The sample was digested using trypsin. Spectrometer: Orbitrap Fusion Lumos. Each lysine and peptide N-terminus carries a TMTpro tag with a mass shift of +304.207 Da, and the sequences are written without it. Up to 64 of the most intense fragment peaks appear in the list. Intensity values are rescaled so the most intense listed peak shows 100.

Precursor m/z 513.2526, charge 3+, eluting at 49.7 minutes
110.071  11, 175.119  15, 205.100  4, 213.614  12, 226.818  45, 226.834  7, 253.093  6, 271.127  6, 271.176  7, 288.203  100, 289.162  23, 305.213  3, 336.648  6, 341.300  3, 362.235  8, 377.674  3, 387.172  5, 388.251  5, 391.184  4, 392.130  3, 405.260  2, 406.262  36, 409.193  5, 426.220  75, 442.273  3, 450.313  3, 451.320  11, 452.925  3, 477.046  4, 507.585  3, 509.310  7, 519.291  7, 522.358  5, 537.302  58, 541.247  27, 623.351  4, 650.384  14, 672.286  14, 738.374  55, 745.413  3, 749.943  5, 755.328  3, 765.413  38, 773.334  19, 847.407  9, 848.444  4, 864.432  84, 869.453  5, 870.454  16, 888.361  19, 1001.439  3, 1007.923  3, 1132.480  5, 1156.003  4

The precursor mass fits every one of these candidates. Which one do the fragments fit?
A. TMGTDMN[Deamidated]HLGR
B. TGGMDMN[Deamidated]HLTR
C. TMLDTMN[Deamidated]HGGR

Pick C, TMLDTMN[Deamidated]HGGR. Counting the matched b and y ions gives 5 for A, 3 for B and 17 for C.

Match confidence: 99%
Peak assignments:
110.071  imm(H)
175.119  y1
205.100  y4-NH3++
213.614  y4++
253.093  N[Deamidated]H internal
271.127  y5++
289.162  y3
305.213  intact tag
336.648  y6++
387.172  y7++
406.262  b1
409.193  y4-NH3
426.220  y4
509.310  a2
519.291  b2-H2O
537.302  b2
541.247  y5
650.384  b3
672.286  y6
755.328  y7-H2O
765.413  b4
773.334  y7
848.444  b5-H2O
888.361  y8
1001.439  y9
1132.480  y10